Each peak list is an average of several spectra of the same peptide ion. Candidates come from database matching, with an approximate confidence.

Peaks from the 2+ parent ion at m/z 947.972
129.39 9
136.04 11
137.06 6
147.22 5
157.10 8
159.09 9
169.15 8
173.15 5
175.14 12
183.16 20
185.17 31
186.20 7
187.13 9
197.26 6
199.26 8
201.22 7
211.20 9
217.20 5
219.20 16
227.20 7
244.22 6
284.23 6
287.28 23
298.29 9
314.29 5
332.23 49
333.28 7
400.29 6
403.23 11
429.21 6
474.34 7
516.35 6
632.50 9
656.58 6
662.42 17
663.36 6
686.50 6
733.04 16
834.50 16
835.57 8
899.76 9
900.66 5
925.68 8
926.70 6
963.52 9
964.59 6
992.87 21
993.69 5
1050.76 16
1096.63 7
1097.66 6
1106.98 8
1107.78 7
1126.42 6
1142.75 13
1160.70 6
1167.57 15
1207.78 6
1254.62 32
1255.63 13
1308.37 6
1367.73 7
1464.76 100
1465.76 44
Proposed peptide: IAFVPISGFEGDNMIER
Assignment confidence: near certain
Elemental formula: C85H131N21O26S
Matched intensity: 55%
Backbone bonds with an ion: 10 of 16
Stretches of unproven order: I1-A2, G8-F9, G11-D12, N13-E16
Explained peaks:
- 157.10: a2 or y1-18
- 175.14: y1
- 185.17: b2
- 287.28: y2-17
- 314.29: b3-18
- 332.23: b3
- 400.29: y3-17
- 403.23: a4
- 662.42: y5
- 663.36: y5 iso1
- 733.04: y13^2
- 834.50: y7
- 835.57: y7 iso1
- 963.52: y8
- 964.59: y8 iso1
- 1167.57: y10
- 1254.62: y11
- 1255.63: y11 iso1
- 1367.73: y12
- 1464.76: y13
- 1465.76: y13 iso1

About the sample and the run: The sample was taken from Zea mays. Fragmentation mode: HCD. Fragments were measured at unit resolution, so match them within 0.5 m/z.